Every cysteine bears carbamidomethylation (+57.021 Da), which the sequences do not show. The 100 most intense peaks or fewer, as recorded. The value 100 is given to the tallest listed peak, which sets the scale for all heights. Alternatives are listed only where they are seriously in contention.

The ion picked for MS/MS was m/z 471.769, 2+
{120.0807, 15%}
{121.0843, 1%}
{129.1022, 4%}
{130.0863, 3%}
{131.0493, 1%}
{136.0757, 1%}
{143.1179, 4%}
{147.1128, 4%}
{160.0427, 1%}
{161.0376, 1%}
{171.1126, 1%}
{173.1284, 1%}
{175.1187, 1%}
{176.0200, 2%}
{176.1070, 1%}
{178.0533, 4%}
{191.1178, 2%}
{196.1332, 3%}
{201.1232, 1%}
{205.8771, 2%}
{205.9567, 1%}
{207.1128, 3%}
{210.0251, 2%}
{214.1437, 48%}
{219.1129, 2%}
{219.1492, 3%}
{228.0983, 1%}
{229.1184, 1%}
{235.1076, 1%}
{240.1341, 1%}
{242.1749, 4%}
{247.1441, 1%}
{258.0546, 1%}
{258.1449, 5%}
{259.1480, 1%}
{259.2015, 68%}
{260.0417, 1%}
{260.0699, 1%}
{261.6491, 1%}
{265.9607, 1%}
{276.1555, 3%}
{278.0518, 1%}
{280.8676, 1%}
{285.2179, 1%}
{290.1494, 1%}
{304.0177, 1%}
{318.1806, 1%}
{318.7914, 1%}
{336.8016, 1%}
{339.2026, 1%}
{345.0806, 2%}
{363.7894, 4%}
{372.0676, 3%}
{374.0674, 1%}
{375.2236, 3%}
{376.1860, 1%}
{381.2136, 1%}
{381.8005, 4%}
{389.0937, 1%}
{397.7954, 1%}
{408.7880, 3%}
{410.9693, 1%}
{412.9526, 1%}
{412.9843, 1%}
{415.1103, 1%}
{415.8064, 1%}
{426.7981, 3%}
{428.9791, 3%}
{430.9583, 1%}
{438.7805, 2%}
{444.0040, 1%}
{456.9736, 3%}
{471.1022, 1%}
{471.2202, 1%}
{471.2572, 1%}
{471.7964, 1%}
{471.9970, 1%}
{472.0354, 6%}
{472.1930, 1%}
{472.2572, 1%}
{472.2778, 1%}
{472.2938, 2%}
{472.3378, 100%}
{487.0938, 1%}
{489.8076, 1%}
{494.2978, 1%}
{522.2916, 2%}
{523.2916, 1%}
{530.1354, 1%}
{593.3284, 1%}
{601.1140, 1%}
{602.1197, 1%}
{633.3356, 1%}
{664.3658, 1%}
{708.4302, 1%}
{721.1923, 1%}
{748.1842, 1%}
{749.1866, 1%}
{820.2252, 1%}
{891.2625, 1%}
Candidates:
1) SFTLISFK	90%
Mods: none | Formula: C46H71N9O12 | Backbone bonds with an ion: 4 of 7 | Source protein: Carnitine O-palmitoyltransferase 1, muscle isoform (CPT1B, Q92523) | Residues: 456-463 | Organism: Homo sapiens | Measured neutral mass: 941.523 Da
Explained peaks:
- immonium F, 120.0807
- immonium F M+1, 121.0843
- y1-18, 129.1022
- y1-17, 130.0863
- y1, 147.1128
- a2, 207.1128
- b2, 235.1076
- y3, 381.2136
- y4, 494.2978
- y6, 708.4302

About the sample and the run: Species of origin: Homo sapiens. Single oocytes lysed in RapiGest, reduced with DTT, alkylated with iodoacetamide, digested with trypsin, desalted on StageTips; label-free LC-MS/MS on a Q Exactive HF. Sample conditions: material: oocyte (single cell); time: metaphase II; treatment: in vitro maturation. Enzymatic digestion was performed using trypsin. Measured on Q Exactive HF (HCD).